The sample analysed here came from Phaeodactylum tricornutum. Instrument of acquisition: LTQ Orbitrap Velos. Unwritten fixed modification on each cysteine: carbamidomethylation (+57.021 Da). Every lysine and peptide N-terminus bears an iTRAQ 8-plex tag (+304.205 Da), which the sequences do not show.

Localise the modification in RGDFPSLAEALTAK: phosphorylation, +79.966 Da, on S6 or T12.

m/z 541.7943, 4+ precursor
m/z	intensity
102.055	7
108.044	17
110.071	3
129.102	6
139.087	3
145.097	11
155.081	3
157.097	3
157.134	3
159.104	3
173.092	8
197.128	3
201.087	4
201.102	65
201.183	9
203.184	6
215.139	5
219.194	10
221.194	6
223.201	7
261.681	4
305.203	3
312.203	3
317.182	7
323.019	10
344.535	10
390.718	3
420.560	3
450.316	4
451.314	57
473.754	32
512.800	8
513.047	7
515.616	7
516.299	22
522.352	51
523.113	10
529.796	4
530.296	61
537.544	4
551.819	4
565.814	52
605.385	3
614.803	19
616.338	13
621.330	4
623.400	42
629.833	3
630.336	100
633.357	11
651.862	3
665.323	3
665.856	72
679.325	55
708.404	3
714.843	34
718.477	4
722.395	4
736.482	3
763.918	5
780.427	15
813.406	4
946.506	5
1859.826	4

Modified at S6: RGDFPS[Phospho]LAEALTAK. A fit to y3 at 623.400, b9^2 at 679.325 and b10^2 at 714.843 is obtained with S6 and not with T12.

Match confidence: confident, 99%
Peaks accounted for:
- y1, 451.314
- y2, 522.352
- y2^2, 261.681
- y3, 623.400
- y3^2, 312.203
- y4, 736.482
- b3, 633.357
- b3^2, 317.182
- b4, 780.427
- b4^2, 390.718
- b8^2, 614.803
- b9^2, 679.325
- b10^2, 714.843
- y3-H2O, 605.385
- y4-H2O, 718.477
- b3-NH3, 616.338
- b6-H3PO4, 946.506
- b6-H3PO4^2, 473.754
- b7-H3PO4^2, 530.296
- b8-H3PO4^2, 565.814
- b9-H3PO4^2, 630.336
- b10-H3PO4^2, 665.856
- b11-H3PO4^2, 722.395
- p-NH3^4, 537.544
- TA-CO internal, 145.097
- TA-H2O internal, 155.081
- TA internal, 173.092
- LT-H2O internal, 197.128
- AE internal, 201.087
- LT internal, 215.139
- immonium E, 102.055